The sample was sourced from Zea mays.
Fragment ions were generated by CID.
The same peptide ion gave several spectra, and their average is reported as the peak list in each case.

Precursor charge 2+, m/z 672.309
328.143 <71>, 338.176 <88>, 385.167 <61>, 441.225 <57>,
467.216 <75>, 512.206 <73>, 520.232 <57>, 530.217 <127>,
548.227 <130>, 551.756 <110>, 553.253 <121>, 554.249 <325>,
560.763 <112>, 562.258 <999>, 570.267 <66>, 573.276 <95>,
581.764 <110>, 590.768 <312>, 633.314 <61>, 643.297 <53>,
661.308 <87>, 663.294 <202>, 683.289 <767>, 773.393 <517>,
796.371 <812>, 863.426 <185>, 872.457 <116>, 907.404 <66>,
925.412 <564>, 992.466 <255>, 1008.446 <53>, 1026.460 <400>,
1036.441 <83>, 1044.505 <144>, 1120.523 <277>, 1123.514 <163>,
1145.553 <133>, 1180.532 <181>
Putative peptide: YGPTEIESEYR - 0.99
PTMs: none
Calculated mass: 1342.6041 Da
Explained intensity: 74%
Bonds covered: 9 of 10
Fragment assignments: 328.14 (internal-PTE); 338.18 (y2); 385.17 (internal-GPTE); 441.23 (internal-PTEI); 467.22 (y3); 520.23 (a5); 530.22 (b5-H2O); 548.23 (b5); 553.25 (y9-H2O(2+)); 554.25 (y4); 562.26 (y9(2+)); 570.27 (internal-PTEIE); 581.76 (y10-H2O(2+)); 590.77 (y10(2+)); 633.31 (a6); 643.30 (b6-H2O); 661.31 (b6); 663.29 (prec-H2O(2+)); 683.29 (y5); 796.37 (y6); 907.40 (y7-H2O); 925.41 (y7); 1008.45 (y8-H2O); 1026.46 (y8); 1123.51 (y9); 1180.53 (y10)